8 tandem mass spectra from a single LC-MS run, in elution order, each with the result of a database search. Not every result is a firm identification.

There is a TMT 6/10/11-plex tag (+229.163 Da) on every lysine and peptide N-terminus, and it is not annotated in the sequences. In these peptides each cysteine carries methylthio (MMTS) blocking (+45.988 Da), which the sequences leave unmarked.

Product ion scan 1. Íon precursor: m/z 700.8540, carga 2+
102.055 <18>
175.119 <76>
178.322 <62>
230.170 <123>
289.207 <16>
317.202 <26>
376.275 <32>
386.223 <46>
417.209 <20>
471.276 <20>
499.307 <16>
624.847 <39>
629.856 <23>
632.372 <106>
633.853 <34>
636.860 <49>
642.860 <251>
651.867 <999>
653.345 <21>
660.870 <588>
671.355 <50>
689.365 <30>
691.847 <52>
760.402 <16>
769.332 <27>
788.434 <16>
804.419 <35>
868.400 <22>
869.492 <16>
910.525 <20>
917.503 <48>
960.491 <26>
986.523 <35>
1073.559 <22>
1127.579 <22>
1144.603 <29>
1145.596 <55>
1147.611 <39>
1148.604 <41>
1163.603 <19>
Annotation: y1 +R = 175.119, y6 = 632.372, y8 +GD = 804.419, y9 +L = 917.503, b1 +S = 317.202, b5 = 769.332, b6 +V = 868.400, y4-NH3 = 417.209, y10-H3PO4 = 986.523, b2-H3PO4 = 386.223, b3-H3PO4 = 499.307, b5-H3PO4 = 671.355, b7-H3PO4 = 869.492, a1 = 289.207, precursor-H3PO4(2+) = 651.867, precursor-H2O(2+) = 691.847, cleaved tag = 230.170
Possible sequences:
* SS[Phospho]LGDVVTGTR (98%)
Neutral mass: 1399.693 Da; Cleavage: one end was not made by the enzyme; Stretches of unproven order: G4-D5, V7-T10

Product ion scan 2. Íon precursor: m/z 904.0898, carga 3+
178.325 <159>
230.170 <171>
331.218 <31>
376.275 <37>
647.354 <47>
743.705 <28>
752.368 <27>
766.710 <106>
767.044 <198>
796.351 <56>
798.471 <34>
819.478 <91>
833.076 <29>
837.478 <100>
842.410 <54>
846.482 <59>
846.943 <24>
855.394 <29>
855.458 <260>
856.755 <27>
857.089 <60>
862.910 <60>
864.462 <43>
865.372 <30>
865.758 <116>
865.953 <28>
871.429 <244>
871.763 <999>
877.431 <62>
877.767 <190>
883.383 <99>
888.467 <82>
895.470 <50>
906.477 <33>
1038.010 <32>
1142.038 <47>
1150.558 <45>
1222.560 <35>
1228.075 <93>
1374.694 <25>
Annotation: b1 +T = 331.218, b4 +STQ = 647.354, b5 +C = 796.351, b6 +S = 883.383, b9 +PLE = 1222.560, b14(2+) = 862.910, b17(2+) +PPR = 1038.010, y9-H3PO4 = 888.467, b6-H2O = 865.372, a6 = 855.394, precursor-H3PO4(3+) = 871.429, cleaved tag = 230.170
Possible sequences:
* TSTQCSPLESTGTRPPRPGS[Phospho]PQA (85%)
* other (15%)
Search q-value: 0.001; Neutral mass: 2709.248 Da; Cleavage: one end was not made by the enzyme; Stretches of unproven order: S2-Q4, P7-E9, S10-R14, P15-R17, P18-A23

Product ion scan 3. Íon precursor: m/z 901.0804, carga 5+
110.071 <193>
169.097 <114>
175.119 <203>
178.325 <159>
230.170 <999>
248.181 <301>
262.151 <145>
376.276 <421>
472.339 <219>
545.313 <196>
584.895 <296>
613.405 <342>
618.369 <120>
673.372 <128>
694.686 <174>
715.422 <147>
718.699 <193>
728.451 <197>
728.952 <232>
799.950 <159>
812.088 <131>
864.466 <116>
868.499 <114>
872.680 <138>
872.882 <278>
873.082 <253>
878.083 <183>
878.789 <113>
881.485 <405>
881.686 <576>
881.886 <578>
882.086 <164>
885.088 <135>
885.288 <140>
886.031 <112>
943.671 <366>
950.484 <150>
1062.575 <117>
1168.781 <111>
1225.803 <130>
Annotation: y1 +K = 376.276, y4 +PIK = 943.671, y4(2+) = 472.339, y7 +PGA = 1168.781, y7(2+) = 584.895, y8 +G = 1225.803, y8(2+) = 613.405, y10(2+) +TE = 728.451, b3 +SLD = 545.313, b5 +GA = 673.372, cleaved tag = 230.170, y10(2+) M+1 = 728.952
Possible sequences:
* SLDGAAAAESTDRS[Phospho]PRPTSAPAIAQSQVTEGPGAPIKK selected as M+1 (25%)
* SLDGAAAAES[Phospho]TDRSPRPTSAPAIAQSQVTEGPGAPIKK selected as M+1 (10%)
* SLDGAAAAESTDRSPRPTS[Phospho]APAIAQSQVTEGPGAPIKK selected as M+1 (10%)
* SLDGAAAAESTDRSPRPTSAPAIAQS[Phospho]QVTEGPGAPIKK selected as M+1 (5%)
* other (50%)
Neutral mass: 4500.366 Da (M+1 peak)

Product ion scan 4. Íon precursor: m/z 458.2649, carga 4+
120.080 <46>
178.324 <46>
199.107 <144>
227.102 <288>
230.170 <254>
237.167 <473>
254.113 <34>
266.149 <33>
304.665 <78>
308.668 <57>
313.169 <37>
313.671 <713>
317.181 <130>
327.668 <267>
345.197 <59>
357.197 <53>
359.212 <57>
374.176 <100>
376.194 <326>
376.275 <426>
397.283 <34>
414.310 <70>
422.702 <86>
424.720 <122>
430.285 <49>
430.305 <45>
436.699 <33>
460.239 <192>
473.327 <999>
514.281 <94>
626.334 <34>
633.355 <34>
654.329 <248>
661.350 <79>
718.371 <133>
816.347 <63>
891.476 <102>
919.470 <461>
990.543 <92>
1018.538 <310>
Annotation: y1 +K = 376.275, y2 +P = 473.327, y2(2+) = 237.167, b1 +E = 359.212, b4 +ES[Dehydrated]P = 654.329, b7 +PPA = 919.470, b8 +V = 1018.538, a4 = 626.334, a7 = 891.476, a8 = 990.543, int(PE-CO) = 199.107, int(PE) = 227.102, int(PPA) = 266.149, cleaved tag = 230.170
Possible sequences:
* EES[Dehydrated]PPPAVPEIPK (75%)
* EE[Dehydrated]SPPPAVPEIPK (15%)
Neutral mass: 1829.030 Da

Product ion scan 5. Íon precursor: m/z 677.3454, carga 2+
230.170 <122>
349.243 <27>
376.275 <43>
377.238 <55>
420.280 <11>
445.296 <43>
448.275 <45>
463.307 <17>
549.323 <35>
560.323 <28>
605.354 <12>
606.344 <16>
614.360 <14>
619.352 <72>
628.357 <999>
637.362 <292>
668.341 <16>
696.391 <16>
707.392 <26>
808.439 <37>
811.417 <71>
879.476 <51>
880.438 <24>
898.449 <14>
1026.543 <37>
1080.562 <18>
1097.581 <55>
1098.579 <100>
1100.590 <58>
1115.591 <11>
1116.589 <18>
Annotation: y1 +K = 376.275, b1 +F = 377.238, b2 +A = 448.275, b3 +T = 549.323, b4 +F = 696.391, b5 +D = 811.417, y2-H3PO4 = 445.296, y3-H3PO4 = 560.323, y4-H3PO4 = 707.392, y5-H3PO4 = 808.439, y6-H3PO4 = 879.476, b6-H3PO4 = 880.438, a1 = 349.243, a2 = 420.280, precursor-H3PO4(2+) = 628.357, precursor-H2O(2+) = 668.341, cleaved tag = 230.170
Possible sequences:
* FATFDS[Phospho]K (99%)
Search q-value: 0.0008; Neutral mass: 1352.676 Da; Cleavage: one end was not made by the enzyme; Stretches of unproven order: none

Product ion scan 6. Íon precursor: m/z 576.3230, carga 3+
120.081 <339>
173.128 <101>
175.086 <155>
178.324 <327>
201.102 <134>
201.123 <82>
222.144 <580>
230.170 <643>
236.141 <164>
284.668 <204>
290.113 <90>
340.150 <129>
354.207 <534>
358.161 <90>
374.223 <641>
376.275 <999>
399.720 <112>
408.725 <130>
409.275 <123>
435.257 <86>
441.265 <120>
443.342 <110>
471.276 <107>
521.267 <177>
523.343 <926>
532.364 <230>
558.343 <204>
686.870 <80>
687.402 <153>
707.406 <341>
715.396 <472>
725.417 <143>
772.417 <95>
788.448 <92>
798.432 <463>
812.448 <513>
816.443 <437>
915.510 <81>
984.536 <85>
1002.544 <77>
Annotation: y1 +K = 376.275, y2 +F = 523.343, y3 +W[Oxidation] = 725.417, y4 +S = 812.448, b2 +GS = 374.223, b3 +P = 471.276, b5 +PF = 715.396, b6 +T = 816.443, b7 +V = 915.510, b8 +S = 1002.544, y3-H2O = 707.406, b6-H2O = 798.432, b8-H2O = 984.536, a5 = 687.402, a6 = 788.448, int(TV-CO) = 173.128, int(TV) = 201.123, int(SW[Oxidation]) = 290.113, F immonium = 120.081, cleaved tag = 230.170
Possible sequences:
* GSPPFTVSW[Oxidation]FK (90%)
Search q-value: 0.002; Neutral mass: 1725.947 Da; Stretches of unproven order: G1-S2, P4-F5

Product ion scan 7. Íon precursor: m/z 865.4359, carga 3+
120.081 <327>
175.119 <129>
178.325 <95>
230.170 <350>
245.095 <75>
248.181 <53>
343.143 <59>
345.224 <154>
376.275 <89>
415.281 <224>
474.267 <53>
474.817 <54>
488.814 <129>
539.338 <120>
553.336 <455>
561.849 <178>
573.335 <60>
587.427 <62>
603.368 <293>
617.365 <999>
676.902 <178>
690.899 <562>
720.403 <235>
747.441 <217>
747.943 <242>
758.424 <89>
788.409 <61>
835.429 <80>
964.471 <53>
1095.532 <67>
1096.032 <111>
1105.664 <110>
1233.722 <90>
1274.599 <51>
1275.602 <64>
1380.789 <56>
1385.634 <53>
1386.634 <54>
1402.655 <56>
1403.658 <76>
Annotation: b1 +K = 587.427, b3(2+) +IE = 415.281, b4(2+) +F = 488.814, b5 +E = 1105.664, b5(2+) = 553.336, b6 +Q = 1233.722, b6(2+) = 617.365, b7 +F = 1380.789, b7(2+) = 690.899, b8(2+) +L = 747.441, int(PM[Oxidation]) = 245.095, F immonium = 120.081, cleaved tag = 230.170, b8(2+) M+1 = 747.943
Possible sequences:
* KIEFEQFLPM[Oxidation]MQAIS[Phospho]NN (35%)
* KIEFEQFLPMM[Oxidation]QAIS[Phospho]NN (30%)
* other (35%)
Neutral mass: 2593.286 Da

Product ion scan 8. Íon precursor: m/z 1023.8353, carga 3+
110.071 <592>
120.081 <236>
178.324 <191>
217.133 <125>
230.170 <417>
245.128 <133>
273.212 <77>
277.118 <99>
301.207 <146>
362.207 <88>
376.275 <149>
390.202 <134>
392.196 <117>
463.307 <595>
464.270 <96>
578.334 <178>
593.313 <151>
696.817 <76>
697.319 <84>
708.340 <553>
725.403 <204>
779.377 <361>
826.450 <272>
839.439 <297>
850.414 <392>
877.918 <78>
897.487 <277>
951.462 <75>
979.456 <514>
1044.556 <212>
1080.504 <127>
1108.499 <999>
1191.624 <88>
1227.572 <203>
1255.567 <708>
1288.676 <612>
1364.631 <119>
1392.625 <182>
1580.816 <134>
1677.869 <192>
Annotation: y1 +K = 376.275, y2 +S = 463.307, y3 +D = 578.334, y4 +F = 725.403, y5 +T = 826.450, y6 +A = 897.487, y7 +F = 1044.556, y8 +F = 1191.624, y9 +P = 1288.676, y12 +P[Oxidation]YI = 1677.869, y12(2+) = 839.439, b1 +A = 301.207, b2 +Y = 464.270, b3 +E = 593.313, b4 +D = 708.340, b5 +A = 779.377, b6 +A = 850.414, b7 +E = 979.456, b8 +E = 1108.499, b9 +F = 1255.567, b10 +H = 1392.625, b10(2+) = 696.817, a1 = 273.212, a7 = 951.462, a8 = 1080.504, a9 = 1227.572, a10 = 1364.631, int(PF-CO) = 217.133, int(PF) = 245.128, int(EF) = 277.118, int(P[Oxidation]YI) = 390.202, int(PFF) = 392.196, H immonium = 110.071, F immonium = 120.081, cleaved tag = 230.170, b10(2+) M+1 = 697.319
Possible sequences:
* AYEDAAEEFHP[Oxidation]YIPFFATFDSK (50%)
* other (50%)
Neutral mass: 3068.484 Da

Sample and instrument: The biological material was derived from Mus musculus. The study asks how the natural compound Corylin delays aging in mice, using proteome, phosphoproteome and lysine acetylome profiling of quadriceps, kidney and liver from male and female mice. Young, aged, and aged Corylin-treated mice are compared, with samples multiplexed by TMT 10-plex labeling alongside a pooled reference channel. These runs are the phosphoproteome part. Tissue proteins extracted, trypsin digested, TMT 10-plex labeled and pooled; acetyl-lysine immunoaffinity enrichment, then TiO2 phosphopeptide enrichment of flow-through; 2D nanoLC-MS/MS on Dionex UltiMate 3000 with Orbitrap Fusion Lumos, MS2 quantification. Proteins were digested with trypsin. Acquisition instrument: Orbitrap Fusion Lumos.